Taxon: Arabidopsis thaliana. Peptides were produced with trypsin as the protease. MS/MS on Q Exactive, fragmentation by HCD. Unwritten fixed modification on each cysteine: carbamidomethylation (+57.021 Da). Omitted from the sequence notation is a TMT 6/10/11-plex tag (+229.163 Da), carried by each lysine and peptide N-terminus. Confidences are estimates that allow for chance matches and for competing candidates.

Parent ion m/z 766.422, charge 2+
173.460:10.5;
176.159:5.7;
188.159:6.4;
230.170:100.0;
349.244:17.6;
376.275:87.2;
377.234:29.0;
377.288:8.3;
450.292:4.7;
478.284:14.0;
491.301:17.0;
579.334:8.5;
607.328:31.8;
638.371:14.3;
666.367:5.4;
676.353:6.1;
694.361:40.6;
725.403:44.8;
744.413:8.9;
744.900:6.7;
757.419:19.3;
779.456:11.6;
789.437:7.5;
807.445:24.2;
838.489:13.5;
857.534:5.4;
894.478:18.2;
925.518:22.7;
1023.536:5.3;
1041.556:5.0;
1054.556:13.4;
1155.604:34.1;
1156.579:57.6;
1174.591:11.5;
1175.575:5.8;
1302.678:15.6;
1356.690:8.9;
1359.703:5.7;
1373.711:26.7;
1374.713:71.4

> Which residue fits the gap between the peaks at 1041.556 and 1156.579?
The step is 115.023; aspartate (D) has residue mass 115.027 and matches it.

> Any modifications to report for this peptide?
None to report.

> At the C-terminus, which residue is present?
The residue is lysine (K).

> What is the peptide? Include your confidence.
FTESISFDK [99%]

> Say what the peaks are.
mz,ion
230.170,cleaved tag
376.275,y1+
1156.579,b8+
725.403,y4+
694.361,b4+
1155.604,y8+
607.328,b3+
377.234,b1+
807.445,b5+
925.518,y6+
757.419,p-H2O++
894.478,b6+
349.244,a1+
491.301,y2+
638.371,y3+
478.284,b2+
838.489,y5+
1054.556,y7+
579.334,a3+
789.437,b5-H2O+
676.353,b4-H2O+
666.367,a4+
1023.536,b7-H2O+
1041.556,b7+
450.292,a2+

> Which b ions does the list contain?
b1, b2, b3, b4, b5, b6, b7 and b8.

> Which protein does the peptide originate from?
Argininosuccinate lyase, chloroplastic (At5g10920, Q9LEU8), residues 76 to 84; number of other genes with the same peptide: 2.

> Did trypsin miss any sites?
No missed cleavages.

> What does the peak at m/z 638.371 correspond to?
m/z 638.371 corresponds to y3+, i.e. the last 3 residues (FDK), charge 1+.